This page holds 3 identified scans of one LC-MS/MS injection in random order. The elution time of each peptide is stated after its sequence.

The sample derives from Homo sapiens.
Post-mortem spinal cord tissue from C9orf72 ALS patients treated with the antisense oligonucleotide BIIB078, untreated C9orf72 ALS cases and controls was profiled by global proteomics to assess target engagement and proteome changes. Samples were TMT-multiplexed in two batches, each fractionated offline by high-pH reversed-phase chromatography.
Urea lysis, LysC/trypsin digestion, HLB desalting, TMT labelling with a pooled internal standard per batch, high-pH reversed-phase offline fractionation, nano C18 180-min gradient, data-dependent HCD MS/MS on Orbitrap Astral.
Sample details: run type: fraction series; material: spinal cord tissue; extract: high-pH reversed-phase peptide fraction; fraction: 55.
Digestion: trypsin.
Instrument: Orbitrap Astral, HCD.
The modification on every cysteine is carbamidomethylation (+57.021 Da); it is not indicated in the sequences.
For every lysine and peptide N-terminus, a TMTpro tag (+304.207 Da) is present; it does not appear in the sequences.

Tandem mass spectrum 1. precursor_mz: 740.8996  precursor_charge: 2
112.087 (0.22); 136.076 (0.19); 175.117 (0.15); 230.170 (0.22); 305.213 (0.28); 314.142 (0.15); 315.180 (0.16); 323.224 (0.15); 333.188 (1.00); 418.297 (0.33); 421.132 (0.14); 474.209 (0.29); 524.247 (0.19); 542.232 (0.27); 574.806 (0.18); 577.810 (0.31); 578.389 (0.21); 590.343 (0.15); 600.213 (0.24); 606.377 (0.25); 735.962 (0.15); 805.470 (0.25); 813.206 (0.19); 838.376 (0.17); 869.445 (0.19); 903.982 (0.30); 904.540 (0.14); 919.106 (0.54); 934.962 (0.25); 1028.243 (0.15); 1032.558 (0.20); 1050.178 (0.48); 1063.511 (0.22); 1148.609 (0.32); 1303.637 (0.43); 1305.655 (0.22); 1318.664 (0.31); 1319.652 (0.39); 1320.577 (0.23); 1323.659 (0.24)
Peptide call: ISTAQVEDTGR 0.99
Marked peaks:
mz,ion
333.188,y3
418.297,b1
1148.609,b8
305.213,cleaved tag
805.470,b5
606.377,b3
112.087,imm. R-NH3
315.180,y3-H2O
175.117,y1
904.540,b6
tR = 2.7 min

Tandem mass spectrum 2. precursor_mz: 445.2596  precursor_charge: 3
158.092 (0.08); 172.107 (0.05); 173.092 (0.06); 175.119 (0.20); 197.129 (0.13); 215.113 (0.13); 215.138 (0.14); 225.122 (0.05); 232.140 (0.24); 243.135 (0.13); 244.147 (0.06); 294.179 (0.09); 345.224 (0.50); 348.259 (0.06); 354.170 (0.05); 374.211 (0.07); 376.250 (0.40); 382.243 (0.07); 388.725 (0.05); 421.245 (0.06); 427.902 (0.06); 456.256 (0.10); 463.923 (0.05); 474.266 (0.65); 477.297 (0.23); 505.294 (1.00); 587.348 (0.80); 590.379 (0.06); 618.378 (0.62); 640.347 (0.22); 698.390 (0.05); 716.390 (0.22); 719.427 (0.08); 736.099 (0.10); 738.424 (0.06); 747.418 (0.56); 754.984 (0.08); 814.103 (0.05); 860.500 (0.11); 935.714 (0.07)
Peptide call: AELELELGR 0.99
Marked peaks:
mz,ion
505.294,b2
587.348,y5
474.266,y4
618.378,b3
747.418,b4
345.224,y3
376.250,b1
232.140,y2
477.297,a2
716.390,y6
175.119,y1
215.138,EL-CO internal
243.135,EL internal
215.113,y2-NH3
860.500,b5
456.256,y4-H2O
294.179,y5²⁺
158.092,y1-NH3
719.427,a4
348.259,a1
590.379,a3
225.122,EL-H2O internal
tR = 7.4 min

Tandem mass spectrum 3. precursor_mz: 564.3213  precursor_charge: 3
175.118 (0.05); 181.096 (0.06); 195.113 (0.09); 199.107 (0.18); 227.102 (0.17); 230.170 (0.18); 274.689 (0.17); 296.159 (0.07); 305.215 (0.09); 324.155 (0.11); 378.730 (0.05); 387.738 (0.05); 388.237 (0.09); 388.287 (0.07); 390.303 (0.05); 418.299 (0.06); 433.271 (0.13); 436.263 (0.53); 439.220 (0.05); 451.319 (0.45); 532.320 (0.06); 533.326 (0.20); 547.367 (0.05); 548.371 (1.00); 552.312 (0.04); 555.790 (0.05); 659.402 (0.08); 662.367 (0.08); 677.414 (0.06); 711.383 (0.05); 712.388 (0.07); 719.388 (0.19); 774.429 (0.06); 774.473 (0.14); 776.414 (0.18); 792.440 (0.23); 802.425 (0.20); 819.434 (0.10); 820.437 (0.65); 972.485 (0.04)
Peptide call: LDEGTPPEPK 0.99
Marked peaks:
mz,ion
548.371,y2
820.437,b5
436.263,y5²⁺
451.319,y1
792.440,a5
533.326,b2
802.425,b5-H2O
719.388,b4
199.107,TP internal
227.102,PE internal
274.689,y2²⁺
774.473,y4
324.155,PPE internal
305.215,cleaved tag
195.113,PP internal
662.367,b3
659.402,y3-H2O
296.159,TPP internal
181.096,TP-H2O internal
418.299,b1
677.414,y3
387.738,y4²⁺
378.730,y4-H2O²⁺
390.303,a1
tR = 4.4 min